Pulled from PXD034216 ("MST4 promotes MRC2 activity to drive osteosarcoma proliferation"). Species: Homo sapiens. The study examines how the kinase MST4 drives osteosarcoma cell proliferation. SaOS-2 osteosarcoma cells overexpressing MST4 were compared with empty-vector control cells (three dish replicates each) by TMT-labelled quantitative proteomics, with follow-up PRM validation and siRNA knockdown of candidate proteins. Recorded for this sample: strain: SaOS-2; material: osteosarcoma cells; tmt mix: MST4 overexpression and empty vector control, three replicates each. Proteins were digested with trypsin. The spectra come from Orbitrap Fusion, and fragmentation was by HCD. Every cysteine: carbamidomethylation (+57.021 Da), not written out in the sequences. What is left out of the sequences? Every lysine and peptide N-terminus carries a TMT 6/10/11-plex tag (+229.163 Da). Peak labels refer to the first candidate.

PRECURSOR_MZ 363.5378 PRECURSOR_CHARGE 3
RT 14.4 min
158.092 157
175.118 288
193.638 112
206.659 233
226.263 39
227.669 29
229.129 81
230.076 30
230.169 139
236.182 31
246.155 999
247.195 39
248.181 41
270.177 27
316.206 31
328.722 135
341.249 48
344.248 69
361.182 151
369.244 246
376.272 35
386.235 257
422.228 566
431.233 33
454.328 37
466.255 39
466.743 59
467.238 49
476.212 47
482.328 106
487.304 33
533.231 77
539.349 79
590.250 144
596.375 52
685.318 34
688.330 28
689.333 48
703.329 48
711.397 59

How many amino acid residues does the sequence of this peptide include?
Number of residues: 8.

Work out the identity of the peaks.
175.118  y1
246.155  y2
361.182  y3
476.212  y4
533.231  y5
590.250  y6
703.329  y7
193.638  b1²⁺
422.228  b6²⁺
158.092  y1-NH3
229.129  y2-NH3
685.318  y7-H2O
482.328  b2-NH3
539.349  b3-NH3
270.177  b3-NH3²⁺
596.375  b4-NH3
711.397  b5-NH3
230.076  int. GGD
230.169  intact tag

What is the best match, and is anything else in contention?
RLGGDDAR (almost certain)